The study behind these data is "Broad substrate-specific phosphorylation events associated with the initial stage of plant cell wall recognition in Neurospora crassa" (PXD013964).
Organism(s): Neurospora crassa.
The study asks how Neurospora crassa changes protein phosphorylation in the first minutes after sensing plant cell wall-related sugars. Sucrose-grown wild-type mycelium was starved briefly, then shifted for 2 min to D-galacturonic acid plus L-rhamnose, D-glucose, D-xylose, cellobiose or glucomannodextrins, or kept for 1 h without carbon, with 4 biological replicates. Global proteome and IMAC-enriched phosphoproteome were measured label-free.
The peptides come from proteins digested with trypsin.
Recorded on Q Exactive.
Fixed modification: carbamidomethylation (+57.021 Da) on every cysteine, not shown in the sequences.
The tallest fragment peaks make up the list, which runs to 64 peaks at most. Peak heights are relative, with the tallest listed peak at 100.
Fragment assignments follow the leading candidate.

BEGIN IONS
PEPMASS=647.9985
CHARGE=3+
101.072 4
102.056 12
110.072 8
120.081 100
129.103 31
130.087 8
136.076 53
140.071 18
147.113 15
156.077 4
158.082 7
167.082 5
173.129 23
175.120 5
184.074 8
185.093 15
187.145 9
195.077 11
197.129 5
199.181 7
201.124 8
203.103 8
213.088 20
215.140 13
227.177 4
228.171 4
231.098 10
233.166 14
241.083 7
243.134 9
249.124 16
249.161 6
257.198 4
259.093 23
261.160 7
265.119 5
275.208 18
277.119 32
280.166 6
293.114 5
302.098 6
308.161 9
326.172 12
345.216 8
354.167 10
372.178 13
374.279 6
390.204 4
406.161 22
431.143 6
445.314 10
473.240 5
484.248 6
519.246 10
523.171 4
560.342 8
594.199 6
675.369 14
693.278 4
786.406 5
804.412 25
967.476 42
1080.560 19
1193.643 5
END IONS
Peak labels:
- 147.113: y1 +K
- 275.208: y2 +K
- 374.279: y3 +V
- 445.314: y4 +A
- 560.342: y5 +D
- 675.369: y6 +D
- 804.412: y7 +E
- 967.476: y8 +Y
- 1080.560: y9 +L
- 1193.643: y10 +L
- 231.098: b2 +ET
- 129.103: y1-18
- 130.087: y1-17
- 257.198: y2-18
- 786.406: y7-18
- 213.088: b2-18
- 326.172: b3-18
- 473.240: b4-18
- 102.056: a1
- 203.103: a2
- 187.145: TL-28 internal
- 197.129: TL-18 internal
- 199.181: LL-28 internal
- 215.140: TL internal
- 227.177: LL internal
- 228.171: VK internal
- 233.166: LF-28 internal
- 241.083: EE-18 internal
- 243.134: EL internal
- 249.124: FE-28 internal
- 259.093: EE internal
- 261.160: LF internal
- 265.119: YE-28 internal
- 277.119: FE internal
- 293.114: YE internal
- 302.098: DDA internal
- 354.167: EEL-18 internal
- 372.178: EEL internal
- 390.204: LFE internal
- 406.161: FEE internal
- 431.143: EDDA internal
- 519.246: LFEE internal
- 523.171: YEDD internal
- 120.081: F immonium
- 136.076: Y immonium
Rank 1: ETLFEELLYEDDAVKK
Certainty: probable
Modified residues: none
Bond coverage: 11 of 15
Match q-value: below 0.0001
Protein's organism: Neurospora crassa